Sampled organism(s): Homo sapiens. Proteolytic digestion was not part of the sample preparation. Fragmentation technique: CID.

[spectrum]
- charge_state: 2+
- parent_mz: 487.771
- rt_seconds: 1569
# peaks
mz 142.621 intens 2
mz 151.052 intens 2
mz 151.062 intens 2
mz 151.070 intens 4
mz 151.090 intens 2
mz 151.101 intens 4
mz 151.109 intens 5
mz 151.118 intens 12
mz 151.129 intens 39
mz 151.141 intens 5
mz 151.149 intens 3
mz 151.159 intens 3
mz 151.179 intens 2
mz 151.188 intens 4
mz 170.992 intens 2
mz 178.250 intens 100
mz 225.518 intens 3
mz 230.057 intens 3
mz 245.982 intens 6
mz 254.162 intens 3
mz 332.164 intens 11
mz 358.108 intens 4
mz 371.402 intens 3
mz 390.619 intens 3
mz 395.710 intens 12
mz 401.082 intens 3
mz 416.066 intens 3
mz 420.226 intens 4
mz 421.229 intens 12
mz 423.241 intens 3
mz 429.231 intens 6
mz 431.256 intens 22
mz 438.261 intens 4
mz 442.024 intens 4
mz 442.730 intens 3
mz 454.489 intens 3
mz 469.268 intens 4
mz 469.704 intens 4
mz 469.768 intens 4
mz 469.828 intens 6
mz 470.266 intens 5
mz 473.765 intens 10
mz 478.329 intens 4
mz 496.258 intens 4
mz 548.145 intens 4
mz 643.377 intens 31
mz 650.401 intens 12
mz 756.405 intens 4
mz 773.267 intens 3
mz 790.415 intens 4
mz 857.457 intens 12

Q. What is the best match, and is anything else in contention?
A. ALM(ox)PKQATV (prob. 0.99)

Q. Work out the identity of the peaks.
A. [(643.377, "y6"), (790.415, "y7 +M(ox)"), (395.710, "y7++"), (332.164, "b3 +ALM(ox)"), (756.405, "b7"), (857.457, "b8 +T"), (429.231, "b8++"), (420.226, "b8-H2O++")]

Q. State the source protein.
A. HEAT repeat-containing protein 5B (HEATR5B, Q9P2D3), residues 249 to 257.

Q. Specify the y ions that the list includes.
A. y6 and y7.